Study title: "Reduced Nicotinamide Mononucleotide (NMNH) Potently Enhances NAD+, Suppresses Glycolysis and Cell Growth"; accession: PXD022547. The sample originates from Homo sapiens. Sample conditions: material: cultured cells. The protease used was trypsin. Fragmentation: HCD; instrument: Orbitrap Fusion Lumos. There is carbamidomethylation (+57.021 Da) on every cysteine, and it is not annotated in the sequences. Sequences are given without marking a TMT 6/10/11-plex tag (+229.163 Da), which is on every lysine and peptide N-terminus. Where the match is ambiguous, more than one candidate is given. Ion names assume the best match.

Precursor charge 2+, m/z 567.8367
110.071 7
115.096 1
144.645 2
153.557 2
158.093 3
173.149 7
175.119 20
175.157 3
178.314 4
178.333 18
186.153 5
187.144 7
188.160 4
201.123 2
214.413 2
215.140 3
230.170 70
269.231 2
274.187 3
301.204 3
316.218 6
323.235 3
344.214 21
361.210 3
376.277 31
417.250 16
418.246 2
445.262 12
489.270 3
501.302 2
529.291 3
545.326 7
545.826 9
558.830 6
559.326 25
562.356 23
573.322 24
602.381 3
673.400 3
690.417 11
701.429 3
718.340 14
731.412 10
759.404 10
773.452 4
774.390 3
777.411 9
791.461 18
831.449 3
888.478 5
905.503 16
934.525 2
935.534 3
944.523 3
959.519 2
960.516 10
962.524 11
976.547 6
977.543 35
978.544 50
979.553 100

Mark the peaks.
- 376.277: y1 +K
- 562.356: y2 +W
- 690.417: y4 +GA
- 445.262: b3 +AGS
- 573.322: b5 +GA
- 759.404: b6 +W
- 545.326: y2-NH3
- 558.830: precursor-H2O^2
- 559.326: precursor-NH3^2
- 230.170: tag ion

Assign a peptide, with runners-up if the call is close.
AGSGAWK, fairly high, 90%

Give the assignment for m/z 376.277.
mz=376.277; ion=y1; description=the last residue (K), charge 1+

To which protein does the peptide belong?
Probable proton-coupled zinc antiporter SLC30A4 (SLC30A4, O14863), residues 2 to 8.

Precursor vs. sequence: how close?
Calculated m/z 567.8372 implies an error of -0.9 ppm.